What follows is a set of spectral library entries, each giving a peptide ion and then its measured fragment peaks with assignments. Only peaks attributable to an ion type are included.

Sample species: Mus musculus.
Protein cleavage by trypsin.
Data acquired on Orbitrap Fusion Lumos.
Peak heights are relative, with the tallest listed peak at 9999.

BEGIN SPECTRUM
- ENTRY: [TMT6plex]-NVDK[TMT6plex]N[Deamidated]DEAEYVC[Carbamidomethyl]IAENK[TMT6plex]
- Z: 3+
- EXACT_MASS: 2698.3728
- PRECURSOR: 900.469
ProductMz | Int. | assignment
:-: | :-: | :-:
133.043 | 583 | imm C(cam)
136.076 | 935 | imm Y
201.087 | 276 | int(EA)
230.170 | 9999 | cleaved tag
246.127 | 983 | int(C[Carbamidomethyl]I-CO)
274.122 | 412 | int(C[Carbamidomethyl]I)
316.219 | 406 | a(1)
344.214 | 1878 | b(1)
376.276 | 1955 | y(1)
415.287 | 724 | a(2)
443.282 | 922 | b(2)
458.287 | 446 | b(4)^2
473.293 | 995 | y(2)-NH3
490.320 | 2217 | y(2)
515.801 | 3491 | b(5)^2
558.310 | 2942 | b(3)
573.315 | 2331 | b(6)^2
588.321 | 516 | int(DK[TMT6plex]N[Deamidated])
601.353 | 371 | y(3)-H2O
619.363 | 1446 | y(3)
637.837 | 1032 | b(7)^2
673.355 | 876 | b(8)^2
690.400 | 2671 | y(4)
737.877 | 2379 | b(9)^2
738.378 | 2488 | b(9)^2 iso1
803.484 | 706 | y(5)
819.408 | 1443 | b(10)^2
868.943 | 452 | b(11)^2
963.515 | 1004 | y(6)
1030.594 | 665 | b(5)
1062.588 | 301 | y(7)
END SPECTRUM
Reliability: 99%

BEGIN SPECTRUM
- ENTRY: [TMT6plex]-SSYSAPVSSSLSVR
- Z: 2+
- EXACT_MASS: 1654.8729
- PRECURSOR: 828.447
ProductMz | Int. | assignment
:-: | :-: | :-:
158.093 | 1712 | y(1)-NH3
159.113 | 1329 | int(VS-CO)
169.134 | 1975 | int(PV-CO)
175.119 | 7104 | y(1)
187.108 | 1097 | int(VS)
197.129 | 1611 | int(PV)
230.171 | 9999 | cleaved tag
257.161 | 716 | y(2)-NH3
266.150 | 895 | int(PVS-H2O)
268.166 | 638 | int(APV)
274.188 | 928 | y(2)
284.161 | 2147 | int(PVS)
289.208 | 2566 | a(1)
317.203 | 3999 | b(1)
344.194 | 1085 | y(3)-NH3
361.220 | 940 | y(3)
376.240 | 2118 | a(2)
386.225 | 810 | b(2)-H2O
404.235 | 4108 | b(2)
539.304 | 2983 | a(3)
549.288 | 808 | b(3)-H2O
567.298 | 3413 | b(3)
626.335 | 1797 | a(4)
636.320 | 1589 | b(4)-H2O
654.331 | 5541 | b(4)
697.373 | 2331 | a(5)
707.358 | 1236 | b(5)-H2O
725.367 | 9550 | b(5)
735.401 | 1141 | y(7)
893.494 | 687 | a(7)
914.500 | 642 | y(9)-NH3
921.488 | 1850 | b(7)
931.521 | 4523 | y(9)
1002.558 | 1553 | y(10)
1008.521 | 609 | b(8)
1089.590 | 1965 | y(11)
1095.554 | 545 | b(9)
1164.572 | 714 | b(10)-H2O
1182.585 | 593 | b(10)
1252.656 | 759 | y(12)
1253.654 | 838 | y(12) iso1
1339.687 | 1462 | y(13)
1340.688 | 1495 | y(13) iso1
END SPECTRUM
Reliability: 99%

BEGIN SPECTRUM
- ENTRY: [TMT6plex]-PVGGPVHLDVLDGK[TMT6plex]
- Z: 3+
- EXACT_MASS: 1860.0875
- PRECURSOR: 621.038
ProductMz | Int. | assignment
:-: | :-: | :-:
230.171 | 9999 | cleaved tag
366.178 | 1244 | int(HLD)
376.277 | 8759 | y(1)
398.298 | 600 | a(2)
426.293 | 971 | b(2)
433.298 | 6616 | y(2)
437.262 | 2514 | b(7)^2
483.314 | 928 | b(3)
540.336 | 5380 | b(4)
548.326 | 8232 | y(3)
551.318 | 2988 | b(9)^2
637.390 | 1074 | b(5)
661.410 | 2464 | y(4)
708.463 | 5952 | a(6)
736.458 | 8783 | b(6)
760.479 | 1200 | y(5)
875.499 | 2978 | y(6)
988.591 | 950 | y(7)
END SPECTRUM
Reliability: 99%

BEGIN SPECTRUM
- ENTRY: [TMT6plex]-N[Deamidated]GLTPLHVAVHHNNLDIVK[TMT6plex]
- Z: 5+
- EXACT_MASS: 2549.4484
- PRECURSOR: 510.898
ProductMz | Int. | assignment
:-: | :-: | :-:
209.140 | 478 | int(HV-CO)
230.171 | 2313 | cleaved tag
237.135 | 362 | int(HV)
238.176 | 292 | y(2)^2
252.110 | 392 | int(HN)
275.126 | 352 | int(HH)
308.172 | 334 | int(HVA)
345.198 | 1586 | b(1)
348.202 | 452 | int(PLH)
366.153 | 259 | int(HNN)
376.277 | 9999 | y(1)
402.219 | 553 | b(2)
475.345 | 3916 | y(2)
482.278 | 1977 | b(7)^2
487.309 | 443 | a(3)
515.304 | 1271 | b(3)
531.812 | 840 | b(8)^2
540.966 | 436 | b(13)^3
567.331 | 1161 | b(9)^2
578.981 | 668 | b(14)^3
588.430 | 465 | y(3)
598.341 | 1219 | b(4)-H2O
616.352 | 2182 | b(4)
616.865 | 641 | b(10)^2
655.018 | 687 | b(16)^3
685.396 | 361 | b(11)^2
798.494 | 1194 | a(6)
826.489 | 3881 | b(6)
END SPECTRUM
Reliability: 98%